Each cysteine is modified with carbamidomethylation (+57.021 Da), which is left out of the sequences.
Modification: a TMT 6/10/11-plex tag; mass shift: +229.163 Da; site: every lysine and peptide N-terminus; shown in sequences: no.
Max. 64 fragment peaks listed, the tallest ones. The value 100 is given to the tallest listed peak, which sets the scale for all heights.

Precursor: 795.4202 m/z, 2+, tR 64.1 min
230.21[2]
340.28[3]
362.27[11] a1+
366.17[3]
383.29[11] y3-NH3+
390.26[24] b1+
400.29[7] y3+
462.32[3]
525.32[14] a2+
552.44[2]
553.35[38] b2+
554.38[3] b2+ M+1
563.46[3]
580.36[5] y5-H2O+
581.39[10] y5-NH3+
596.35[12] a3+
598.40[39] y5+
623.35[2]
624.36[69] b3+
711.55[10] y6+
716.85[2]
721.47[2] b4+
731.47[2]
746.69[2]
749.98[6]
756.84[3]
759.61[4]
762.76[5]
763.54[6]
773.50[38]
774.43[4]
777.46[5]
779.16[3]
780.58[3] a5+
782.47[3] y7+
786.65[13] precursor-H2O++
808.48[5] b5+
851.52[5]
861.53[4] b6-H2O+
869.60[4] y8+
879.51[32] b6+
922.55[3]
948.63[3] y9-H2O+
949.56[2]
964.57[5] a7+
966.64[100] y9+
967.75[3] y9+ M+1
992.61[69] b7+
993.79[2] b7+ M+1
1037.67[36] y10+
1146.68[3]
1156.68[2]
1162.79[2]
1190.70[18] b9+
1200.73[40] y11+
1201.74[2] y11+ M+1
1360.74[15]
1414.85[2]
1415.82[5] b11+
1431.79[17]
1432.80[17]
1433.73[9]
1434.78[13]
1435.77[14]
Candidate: CYAPSAIPTPQR, probability 0.99
Elemental formula: C67[13C]4H113N18[15N]O20S
Matched intensity: 75%
Backbone bonds with an ion: 9 of 11
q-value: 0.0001
From protein: Proline and serine-rich protein 1 (PROSER1, Q86XN7)
Measured neutral mass: 1588.826 Da

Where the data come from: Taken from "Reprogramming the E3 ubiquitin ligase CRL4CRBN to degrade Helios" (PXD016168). Source organism: Homo sapiens. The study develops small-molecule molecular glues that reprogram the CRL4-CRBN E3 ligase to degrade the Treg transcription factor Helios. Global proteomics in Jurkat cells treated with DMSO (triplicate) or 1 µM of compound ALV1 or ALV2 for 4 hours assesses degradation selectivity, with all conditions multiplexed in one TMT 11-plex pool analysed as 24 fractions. Experimental condition: run type: fraction series; strain: Jurkat; material: cells; health: T-cell acute lymphoblastic leukemia cell line; time: 4 hours; tmt channels: vehicle (DMSO) x3, ALV1 1 µM, ALV2 1 µM; fraction: 19. Proteolysis: trypsin. Run on Orbitrap Fusion Lumos, fragmented with CID. The fragment scans are low resolution (about ±0.5 m/z).